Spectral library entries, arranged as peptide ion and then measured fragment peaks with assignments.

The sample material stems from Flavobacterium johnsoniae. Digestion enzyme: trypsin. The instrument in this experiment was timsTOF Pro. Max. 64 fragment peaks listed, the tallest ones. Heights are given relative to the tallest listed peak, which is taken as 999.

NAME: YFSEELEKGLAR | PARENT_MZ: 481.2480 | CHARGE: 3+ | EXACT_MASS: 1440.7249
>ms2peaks
1) [150.0908] 125
2) [235.1048] 215
3) [259.1010] 184
4) [264.0977] 163
5) [281.7988] 212
6) [284.1429] 246
7) [303.1733] 132
8) [329.0928] 170
9) [346.1240] 177 "int. SEE"
10) [346.2389] 298
11) [359.2408] 49 "y3"
12) [371.7981] 62
13) [393.7456] 364 "y7^2"
14) [413.2007] 111
15) [417.2599] 375
16) [427.2263] 326
17) [427.8222] 205
18) [442.2650] 219
19) [445.7951] 905
20) [449.7693] 291
21) [458.2652] 246 "y8^2"
22) [466.2419] 281
23) [472.2103] 305
24) [473.2294] 246
25) [475.1674] 166
26) [526.5615] 177
27) [544.3433] 180
28) [544.3580] 350 "y5"
29) [552.2335] 108
30) [558.7985] 326
31) [566.3013] 381 "y10^2"
32) [566.8038] 559
33) [569.1926] 45
34) [579.3205] 222
35) [580.3309] 142
36) [588.2465] 222
37) [620.2792] 219
38) [631.3271] 187 "y11-NH3^2"
39) [631.8365] 212
40) [638.3452] 194
41) [639.8303] 87 "y11^2"
42) [639.8463] 142
43) [640.3381] 697
44) [656.3771] 243 "y6-NH3"
45) [673.4035] 999 "y6"
46) [673.7581] 90
47) [675.4155] 142
48) [676.1853] 114
49) [680.3506] 163
50) [687.3737] 132
51) [695.3511] 239
52) [736.4402] 111
53) [748.4464] 225
54) [749.4424] 288
55) [771.4566] 59
56) [786.4814] 628 "y7"
57) [826.4118] 239
58) [848.4112] 111
59) [860.4875] 101
60) [863.4257] 212
61) [915.5262] 378 "y8"
62) [1116.6040] 118
$$$$
Probability: 99%